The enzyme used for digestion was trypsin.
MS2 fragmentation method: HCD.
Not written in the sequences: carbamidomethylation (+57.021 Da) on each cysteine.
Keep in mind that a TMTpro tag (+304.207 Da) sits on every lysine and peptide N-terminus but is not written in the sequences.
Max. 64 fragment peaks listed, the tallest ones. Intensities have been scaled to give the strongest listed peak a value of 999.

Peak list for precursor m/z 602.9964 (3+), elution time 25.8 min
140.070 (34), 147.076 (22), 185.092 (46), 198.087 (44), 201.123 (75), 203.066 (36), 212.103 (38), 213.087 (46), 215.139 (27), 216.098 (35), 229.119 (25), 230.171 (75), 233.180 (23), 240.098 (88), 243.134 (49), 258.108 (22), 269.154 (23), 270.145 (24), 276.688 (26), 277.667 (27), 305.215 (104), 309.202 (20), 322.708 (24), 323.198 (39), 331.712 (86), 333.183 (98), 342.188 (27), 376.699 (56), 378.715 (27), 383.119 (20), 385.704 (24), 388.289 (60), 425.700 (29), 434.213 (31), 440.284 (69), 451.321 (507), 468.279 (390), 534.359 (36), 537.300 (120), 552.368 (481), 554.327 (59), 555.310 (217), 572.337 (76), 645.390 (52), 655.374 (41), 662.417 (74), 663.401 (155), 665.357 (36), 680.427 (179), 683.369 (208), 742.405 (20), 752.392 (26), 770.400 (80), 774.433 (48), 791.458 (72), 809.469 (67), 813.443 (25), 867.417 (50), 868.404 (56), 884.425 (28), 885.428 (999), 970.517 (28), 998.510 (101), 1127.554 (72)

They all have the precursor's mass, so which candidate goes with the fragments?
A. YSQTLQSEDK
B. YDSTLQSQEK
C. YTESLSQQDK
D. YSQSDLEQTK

YSQSDLEQTK, candidate D. Number of matched b and y ions: 4 for A, 2 for B, 3 for C and 12 for D.

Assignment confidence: 0.99
Identified fragments: y1 +K (451.321) | y2 +T (552.368) | y2^2 (276.688) | y3 +Q (680.427) | y4 +E (809.469) | b1 +Y (468.279) | b2 +S (555.310) | b3 +Q (683.369) | b4 +S (770.400) | b5 +D (885.428) | b6 +L (998.510) | b7 +E (1127.554) | y2-H2O (534.359) | y3-H2O (662.417) | y3-NH3 (663.401) | y3-H2O^2 (331.712) | y4-H2O (791.458) | b2-H2O (537.300) | b3-H2O (665.357) | b4-H2O (752.392) | b5-H2O (867.417) | b5-NH3 (868.404) | a1 (440.284) | a3 (655.374) | a4 (742.405) | a6 (970.517) | SQ-H2O internal (198.087) | DL-CO internal (201.123) | SD internal (203.066) | LE-CO internal (215.139) | SQ internal (216.098) | DL internal (229.119) | EQ-H2O internal (240.098) | LE internal (243.134) | EQ internal (258.108) | whole tag (305.215)